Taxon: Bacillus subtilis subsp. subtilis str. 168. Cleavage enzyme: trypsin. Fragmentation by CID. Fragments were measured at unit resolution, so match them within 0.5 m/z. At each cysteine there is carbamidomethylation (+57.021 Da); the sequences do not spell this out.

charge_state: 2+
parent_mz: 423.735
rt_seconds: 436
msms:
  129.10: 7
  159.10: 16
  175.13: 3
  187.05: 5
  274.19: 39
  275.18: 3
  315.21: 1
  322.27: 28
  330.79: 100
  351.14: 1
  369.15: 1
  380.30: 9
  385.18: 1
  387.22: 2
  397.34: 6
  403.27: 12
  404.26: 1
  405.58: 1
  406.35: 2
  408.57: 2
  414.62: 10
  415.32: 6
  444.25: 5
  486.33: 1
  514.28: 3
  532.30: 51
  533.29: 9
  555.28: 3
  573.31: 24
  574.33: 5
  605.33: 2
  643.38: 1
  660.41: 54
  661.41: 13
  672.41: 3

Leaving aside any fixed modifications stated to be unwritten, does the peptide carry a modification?
No, none.

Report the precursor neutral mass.
845.455 Da; that is (m/z − 1.00728) times 2.

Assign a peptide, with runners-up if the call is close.
1. SVKEEVR 0.99

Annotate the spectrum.
175.13 -> y1, 274.19 -> y2, 403.27 -> y3, 532.30 -> y4, 660.41 -> y5, 330.79 -> y5++, 380.30 -> y6++, 187.05 -> b2, 315.21 -> b3, 444.25 -> b4, 573.31 -> b5, 672.41 -> b6, 514.28 -> y4-H2O, 555.28 -> b5-H2O, 159.10 -> a2, 414.62 -> precursor-H2O++, 404.26 -> y3 isotope, 533.29 -> y4 isotope, 574.33 -> b5 isotope, 661.41 -> y5 isotope

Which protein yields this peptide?
Large ribosomal subunit protein bL31 (rpmE, Q03223), residues 26 to 32.

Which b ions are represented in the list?
b2, b3, b4, b5 and b6.